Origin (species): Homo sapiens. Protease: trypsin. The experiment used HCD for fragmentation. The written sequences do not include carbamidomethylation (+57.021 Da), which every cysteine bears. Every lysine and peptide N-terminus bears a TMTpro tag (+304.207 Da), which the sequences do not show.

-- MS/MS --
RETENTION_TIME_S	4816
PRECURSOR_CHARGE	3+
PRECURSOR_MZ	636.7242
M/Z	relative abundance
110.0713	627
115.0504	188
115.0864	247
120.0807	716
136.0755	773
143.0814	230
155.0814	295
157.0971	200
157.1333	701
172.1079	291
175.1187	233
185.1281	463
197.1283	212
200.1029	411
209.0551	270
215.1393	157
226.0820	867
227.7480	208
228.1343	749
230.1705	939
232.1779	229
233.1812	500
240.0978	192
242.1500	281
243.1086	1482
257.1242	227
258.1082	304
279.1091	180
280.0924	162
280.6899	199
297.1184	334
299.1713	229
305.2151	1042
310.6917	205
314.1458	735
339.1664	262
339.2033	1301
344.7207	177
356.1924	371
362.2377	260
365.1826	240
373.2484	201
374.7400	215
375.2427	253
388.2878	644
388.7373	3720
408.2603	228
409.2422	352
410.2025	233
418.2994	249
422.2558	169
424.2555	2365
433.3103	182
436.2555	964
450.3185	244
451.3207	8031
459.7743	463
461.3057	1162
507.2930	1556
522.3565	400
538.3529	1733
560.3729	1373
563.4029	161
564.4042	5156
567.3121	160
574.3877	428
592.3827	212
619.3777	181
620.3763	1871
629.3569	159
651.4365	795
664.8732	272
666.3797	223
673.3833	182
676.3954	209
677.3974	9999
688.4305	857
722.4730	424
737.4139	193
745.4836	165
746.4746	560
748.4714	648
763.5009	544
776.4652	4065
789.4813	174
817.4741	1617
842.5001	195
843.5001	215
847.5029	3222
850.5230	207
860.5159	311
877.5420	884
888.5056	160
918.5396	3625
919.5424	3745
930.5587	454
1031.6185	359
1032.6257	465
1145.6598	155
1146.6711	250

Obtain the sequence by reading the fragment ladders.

A neutral mass of 1907.151 Da follows from the precursor at m/z 636.7242 with charge 3+.

y ladder, read from the C-terminal end, beginning with water plus a proton (19.018):
y1 451.3207: +432.3029 = K(+304.21)
y2 564.4042: +113.0835 = L/I
y4 763.5009: +199.0967 = tentatively A + Q, order unknown
y5 877.5420: +114.0411 = N
The whole peptide (MH+) lies 1030.62 above the last y ion, matching unidentified residues

b series from the N-terminal end, starting value H+ (1.007):
b1 436.2555: +435.2482 = M with the terminal +304.21
b2 507.2930: +71.0375 = A
b3 620.3763: +113.0833 = L/I
b4 677.3974: +57.0211 = G
b5 776.4652: +99.0678 = V
b6 847.5029: +71.0377 = A
b7 918.5396: +71.0367 = A
b8 1031.6185: +113.0789 = L/I
b9 1145.6598: +114.0413 = N

Putting the steps together: MALGVAALN[gap 199.0967]LK. This is not a full sequence. I and L are not distinguished.

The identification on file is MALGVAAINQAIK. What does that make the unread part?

The gap of 199.0967 is QA, calculated 199.096.
Total: 1907.152 Da calculated, 1907.151 Da from the precursor.

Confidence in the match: 99%
Interpreted peaks:
* 451.3207 = y1
* 564.4042 = y2
* 763.5009 = y4
* 877.5420 = y5
* 436.2555 = b1
* 507.2930 = b2
* 620.3763 = b3
* 677.3974 = b4
* 776.4652 = b5
* 847.5029 = b6
* 918.5396 = b7
* 1031.6185 = b8
* 1145.6598 = b9
* 433.3103 = y1-H2O
* 745.4836 = y4-H2O
* 746.4746 = y4-NH3
* 860.5159 = y5-NH3
* 408.2603 = a1
* 592.3827 = a3
* 748.4714 = a5
* 115.0864 = int(AA-CO)
* 143.0814 = int(AA)
* 157.0971 = int(GV)
* 157.1333 = int(AL-CO)
* 172.1079 = int(QA-CO)
* 185.1281 = int(AL)
* 200.1029 = int(QA)
* 228.1343 = int(IN)
* 242.1500 = int(ALG)
* 243.1086 = int(NQ)
* 299.1713 = int(AIN)
* 314.1458 = int(NQA)
* 356.1924 = int(INQ)
* 305.2151 = cleaved tag
* 919.5424 = b7+i
* 1032.6257 = b8+i